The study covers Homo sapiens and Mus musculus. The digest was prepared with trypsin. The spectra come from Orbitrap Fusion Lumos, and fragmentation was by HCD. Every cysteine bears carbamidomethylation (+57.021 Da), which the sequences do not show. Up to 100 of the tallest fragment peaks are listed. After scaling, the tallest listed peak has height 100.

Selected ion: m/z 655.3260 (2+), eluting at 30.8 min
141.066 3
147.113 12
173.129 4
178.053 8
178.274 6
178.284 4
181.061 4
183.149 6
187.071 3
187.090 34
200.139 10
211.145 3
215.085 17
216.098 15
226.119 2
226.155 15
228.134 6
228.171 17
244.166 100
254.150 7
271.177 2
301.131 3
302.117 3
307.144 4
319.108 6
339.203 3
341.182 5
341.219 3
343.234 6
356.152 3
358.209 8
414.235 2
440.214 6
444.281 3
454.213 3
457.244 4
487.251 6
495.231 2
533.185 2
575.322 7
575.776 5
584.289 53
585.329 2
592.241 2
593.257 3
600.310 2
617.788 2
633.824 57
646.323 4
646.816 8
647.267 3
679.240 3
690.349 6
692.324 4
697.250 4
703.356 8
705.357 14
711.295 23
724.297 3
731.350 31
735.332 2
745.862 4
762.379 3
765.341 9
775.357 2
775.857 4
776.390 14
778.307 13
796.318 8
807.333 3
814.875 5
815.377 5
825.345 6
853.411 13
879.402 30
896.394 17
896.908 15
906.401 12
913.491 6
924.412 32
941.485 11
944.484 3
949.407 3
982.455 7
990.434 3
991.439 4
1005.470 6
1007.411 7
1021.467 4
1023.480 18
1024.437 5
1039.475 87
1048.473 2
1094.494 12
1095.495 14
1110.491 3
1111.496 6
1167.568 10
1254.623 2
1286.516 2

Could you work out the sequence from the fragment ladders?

Converting the precursor at m/z 655.3260 (2+) to neutral mass gives 1308.637 Da.

With water plus a proton (19.018) as the starting point, the y ladder from the C-terminus reads:
y1 147.113: +128.095 = K
y2 244.166: +97.053 = P
y3 343.234: +99.068 = V
y4 444.281: +101.047 = T
y5 575.322: +131.041 = M
y6 690.349: +115.027 = D
y7 853.411: +163.062 = Y
y8 982.455: +129.044 = E
y9 1039.475: +57.020 = G
y10 1167.568: +128.093 = K
Delta mass, final y ion to intact peptide (MH+): 142.08 = a mass that would fit A + A

With a proton (1.007) as the starting point, the b ladder from the N-terminus reads:
b? 271.177: +270.170 = an unassigned stretch
b? 457.244: +186.067 = a mass that would fit W, or A + D, or E + G
b? 735.332: +278.088 = a mass that would fit D + Y, or M + M(+15.99)

Putting the steps together: [142.08]KGEYDMTVPK. This is not a full sequence.

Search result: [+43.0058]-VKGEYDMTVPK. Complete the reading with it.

The gap of 142.08 is [+43.0058]-V, calculated 142.074.
The peptide's calculated mass is 1308.638 Da.

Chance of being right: 90%
Fragment ions: y2 = 244.166 | y9 = 1039.475 | y10 2+ = 584.289 | y2-H2O = 226.155 | y7 = 853.411 | y1 = 147.113 | y10 = 1167.568 | parent-NH3 2+ = 646.816 | y5 = 575.322 | y8 = 982.455 | b2-NH3 = 254.150 | b4-NH3 = 440.214 | y6 = 690.349 | y3 = 343.234 | y10-NH3 2+ = 575.776 | y9-H2O = 1021.467 | b4 = 457.244 | parent-H2O 2+ = 646.323 | b8-H2O = 949.407 | y4 = 444.281 | b9-H2O = 1048.473 | b6 = 735.332 | b2 = 271.177